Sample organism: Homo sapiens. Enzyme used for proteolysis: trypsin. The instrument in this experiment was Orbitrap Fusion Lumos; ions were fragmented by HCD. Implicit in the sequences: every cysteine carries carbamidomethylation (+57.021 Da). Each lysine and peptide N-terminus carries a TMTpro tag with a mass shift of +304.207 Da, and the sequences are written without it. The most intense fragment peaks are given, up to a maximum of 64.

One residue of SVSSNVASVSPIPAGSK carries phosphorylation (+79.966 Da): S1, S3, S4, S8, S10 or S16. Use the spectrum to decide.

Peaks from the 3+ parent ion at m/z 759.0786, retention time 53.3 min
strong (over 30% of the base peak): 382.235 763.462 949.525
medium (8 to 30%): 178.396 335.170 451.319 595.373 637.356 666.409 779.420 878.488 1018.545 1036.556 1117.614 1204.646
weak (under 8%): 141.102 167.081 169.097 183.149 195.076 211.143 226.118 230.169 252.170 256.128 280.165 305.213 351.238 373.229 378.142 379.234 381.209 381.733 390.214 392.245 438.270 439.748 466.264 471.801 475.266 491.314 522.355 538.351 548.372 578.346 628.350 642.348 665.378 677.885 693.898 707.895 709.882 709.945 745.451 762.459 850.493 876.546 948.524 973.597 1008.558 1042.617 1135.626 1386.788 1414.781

Modification site S10, peptide SVSSNVASVS(ph)PIPAGSK. The modification must be on S10, not on S8, to fit b8 at 1036.556 and b9 at 1135.626. There is a fit between b5 at 779.420, b6 at 878.488 and b7 at 949.525 and S10, and none between b5 at 779.420, b6 at 878.488 and b7 at 949.525 and S4. ion(s): y5++ at 382.235, y3 at 595.373 and y5 at 763.462 | fits: S10 | does not fit: S16.

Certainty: firm, 99%
Fragment assignments: 763.462 y5, 949.525 b7, 382.235 y5++, 779.420 b5, 595.373 y3, 878.488 b6, 1036.556 b8, 1204.646 b10-H3PO4, 666.409 y4, 451.319 y1, 1018.545 b8-H2O, 1117.614 b9-H2O, 169.097 int PA, 538.351 y2, 1414.781 b12-H3PO4, 183.149 int PI-CO, 378.142 int S(ph)PI, 491.314 b2, 141.102 int PA-CO, 1135.626 b9, 578.346 b3, 876.546 y6, 745.451 y5-H2O, 850.493 a6, 973.597 y7, 373.229 y5-H2O++, 1042.617 y8-H3PO4, 305.213 intact tag, 1008.558 a8, 665.378 b4, 392.245 b1, 379.234 int PIPA, 226.118 int PAG, 211.143 int PI